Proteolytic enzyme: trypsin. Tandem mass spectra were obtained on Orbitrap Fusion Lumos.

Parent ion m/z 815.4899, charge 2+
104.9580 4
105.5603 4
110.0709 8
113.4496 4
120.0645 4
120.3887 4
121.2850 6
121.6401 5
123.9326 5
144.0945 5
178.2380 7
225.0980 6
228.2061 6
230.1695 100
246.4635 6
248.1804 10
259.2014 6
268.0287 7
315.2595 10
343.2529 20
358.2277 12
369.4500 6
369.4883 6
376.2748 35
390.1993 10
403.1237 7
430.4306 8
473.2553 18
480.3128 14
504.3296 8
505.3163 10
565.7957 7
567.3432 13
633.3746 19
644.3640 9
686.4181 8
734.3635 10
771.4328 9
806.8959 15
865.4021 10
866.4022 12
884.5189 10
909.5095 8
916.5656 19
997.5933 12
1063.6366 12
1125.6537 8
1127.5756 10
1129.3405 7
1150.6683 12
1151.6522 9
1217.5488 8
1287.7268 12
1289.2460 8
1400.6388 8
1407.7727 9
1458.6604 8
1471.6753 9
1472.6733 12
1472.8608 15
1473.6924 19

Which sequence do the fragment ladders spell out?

In neutral form, the 2+ precursor at m/z 815.4899 has a mass of 1628.965 Da.

The y-ion series, read from the C-terminus, with a start of 19.018 (water plus a proton):
y1 376.2748: +357.2570 = K(+229.16)
y2 505.3163: +129.0415 = E
y3 633.3746: +128.0583 = Q
y ion 916.5656: +283.1910 = a gap, not read here
y ion 1063.6366: +147.0710 = F
y ion 1150.6683: +87.0317 = S
y ion 1287.7268: +137.0585 = H
Mass difference, last y ion to MH+: 342.25 = L/I with the terminal +229.16

b series read N-terminus first; origin at a proton (1.007):
b1 343.2529: +342.2456 = L/I with the terminal +229.16
b2 480.3128: +137.0599 = H
b3 567.3432: +87.0304 = S
b5 771.4328: +204.0896 = tentatively F + G, order unknown
b6 884.5189: +113.0861 = L/I
b7 997.5933: +113.0744 = L/I
b8 1125.6537: +128.0604 = Q
Interval from the last b ion to the full peptide (MH+ less H2O): 486.31 = tentatively E + K(+229.16), order unknown

Between the cleavages of b 771.4328 and y 916.5656, by the precursor mass: 57.02 = G

matched_peptide = (tmt)-IHSFGLIQEK(tmt); calculated_mass = 1628.966 Da. Telling L from I takes more than these masses.

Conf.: high
Peak assignments: 110.07 [imm(H)], 230.17 [tag ion], 315.26 [a1], 343.25 [b1], 376.27 [y1], 480.31 [b2], 505.32 [y2], 567.34 [b3], 633.37 [y3], 644.36 [y9++], 771.43 [b5], 884.52 [b6], 916.57 [y6], 997.59 [b7], 1063.64 [y7], 1125.65 [b8], 1150.67 [y8], 1287.73 [y9]